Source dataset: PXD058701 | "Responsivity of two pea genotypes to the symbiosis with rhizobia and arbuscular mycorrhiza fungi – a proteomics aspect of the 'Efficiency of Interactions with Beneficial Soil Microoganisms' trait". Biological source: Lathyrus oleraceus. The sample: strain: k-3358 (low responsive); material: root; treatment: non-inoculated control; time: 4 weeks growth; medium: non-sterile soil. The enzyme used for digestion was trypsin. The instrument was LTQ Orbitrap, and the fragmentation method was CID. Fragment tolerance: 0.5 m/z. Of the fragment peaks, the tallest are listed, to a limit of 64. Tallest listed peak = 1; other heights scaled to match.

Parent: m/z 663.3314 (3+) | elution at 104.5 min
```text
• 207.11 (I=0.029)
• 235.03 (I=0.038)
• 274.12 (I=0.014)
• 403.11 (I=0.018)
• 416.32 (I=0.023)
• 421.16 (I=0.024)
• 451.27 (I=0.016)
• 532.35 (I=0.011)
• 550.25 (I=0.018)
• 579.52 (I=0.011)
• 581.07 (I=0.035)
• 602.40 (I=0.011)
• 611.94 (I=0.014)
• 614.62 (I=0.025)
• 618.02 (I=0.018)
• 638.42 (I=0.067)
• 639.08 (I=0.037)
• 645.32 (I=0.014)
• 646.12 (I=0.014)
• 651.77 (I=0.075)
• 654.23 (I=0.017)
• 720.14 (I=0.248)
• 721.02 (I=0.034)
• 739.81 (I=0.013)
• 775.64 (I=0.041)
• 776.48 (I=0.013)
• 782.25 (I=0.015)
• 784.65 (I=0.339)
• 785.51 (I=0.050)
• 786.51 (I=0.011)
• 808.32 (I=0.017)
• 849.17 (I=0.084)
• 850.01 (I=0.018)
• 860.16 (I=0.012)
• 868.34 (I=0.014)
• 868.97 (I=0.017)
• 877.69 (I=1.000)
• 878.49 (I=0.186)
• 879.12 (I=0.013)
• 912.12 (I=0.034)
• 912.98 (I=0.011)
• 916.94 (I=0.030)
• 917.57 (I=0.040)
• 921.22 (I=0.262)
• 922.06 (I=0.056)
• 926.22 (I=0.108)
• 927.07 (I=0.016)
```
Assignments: 416.32 = y3; 581.07 = y10²⁺; 638.42 = y11²⁺; 720.14 = y12²⁺; 784.65 = y13²⁺; 849.17 = y14²⁺; 877.69 = y15²⁺; 921.22 = y16²⁺; 614.62 = y16³⁺; 235.03 = b2; 421.16 = b4; 912.12 = y16-H2O²⁺; 207.11 = a2
Best candidate: FSGEEYDNFLALADKLR
Confidence: near certain, 99%
Modifications: none | Elemental formula: C90H134N22O29 | Calculated mass: 1986.9687 Da | Matched intensity: 69% | Bonds covered: 8 of 16 | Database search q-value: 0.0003 | Source protein: Protein disulfide-isomerase (KIW84_052612, A0A9D4WP68) | Taxon: Pisum sativum | Neutral mass: 1986.972 Da